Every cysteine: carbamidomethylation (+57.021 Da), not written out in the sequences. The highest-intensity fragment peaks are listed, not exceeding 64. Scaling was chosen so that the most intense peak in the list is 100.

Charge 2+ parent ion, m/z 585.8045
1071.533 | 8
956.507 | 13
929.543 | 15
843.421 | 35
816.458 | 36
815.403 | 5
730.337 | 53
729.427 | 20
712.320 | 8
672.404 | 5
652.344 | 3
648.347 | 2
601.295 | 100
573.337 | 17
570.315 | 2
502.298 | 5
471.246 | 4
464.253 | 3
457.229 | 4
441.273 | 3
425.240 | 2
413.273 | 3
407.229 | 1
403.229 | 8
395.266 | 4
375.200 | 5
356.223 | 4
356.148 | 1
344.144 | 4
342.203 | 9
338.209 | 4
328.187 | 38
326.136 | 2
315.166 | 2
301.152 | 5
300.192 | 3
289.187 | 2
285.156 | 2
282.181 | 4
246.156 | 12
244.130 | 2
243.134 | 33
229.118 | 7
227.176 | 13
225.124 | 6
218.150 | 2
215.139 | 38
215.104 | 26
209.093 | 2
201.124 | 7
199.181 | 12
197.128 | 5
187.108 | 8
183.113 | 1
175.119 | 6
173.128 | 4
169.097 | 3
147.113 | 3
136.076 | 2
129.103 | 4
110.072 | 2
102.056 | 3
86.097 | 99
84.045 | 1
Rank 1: VDLLEPEEAR
Reliability: confident, 99%
Modified residues: none
Calculated mass: 1169.5928 Da
Precursor mass error: +1.4 ppm
Share of listed intensity explained: 64%
Bond coverage: 8 of 9
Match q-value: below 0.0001
Protein match: GTPase Obg (obg, Q7MYX6)
Taxon: Photorhabdus laumondii
Neutral mass: 1169.594 Da
Order taken from the database: P6-E7
Peak identities: y1 175.119, y2 246.156, y3 375.200, y5 601.295, y5^2+ 301.152, y6 730.337, y7 843.421, y8 956.507, y9 1071.533, b2 215.104, b3 328.187, b4 441.273, b5 570.315, a2 187.108, a3 300.192, a4 413.273, internal LL-28 199.181, internal DL-28 201.124, internal LL 227.176, internal DL 229.118, internal DLL 342.203, internal EPE 356.148, internal DLLE 471.246, imm. E-18 84.045, imm. L/I 86.097, imm. E 102.056
Another precursor seems to contribute: ELLSGVAVNAAK (2+, m/z 586.34): y1 147.113, y2 218.150, b2 243.134, y3 289.187, b3 356.223, y4 403.229, y5 502.298, y6 573.337, y7 672.404, y8 729.427, y9 816.458, y10 929.543

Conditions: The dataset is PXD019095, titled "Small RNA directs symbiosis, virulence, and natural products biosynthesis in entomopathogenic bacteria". Sample species: Photorhabdus laumondii. Cell pellets lysed in deoxycholate buffer, reduced with TCEP, alkylated with chloroacetamide, trypsin digested, desalted on C18 spin columns; nanoLC C18 30 min gradient on Q Exactive Plus, label-free quantification. The peptides result from digestion with trypsin.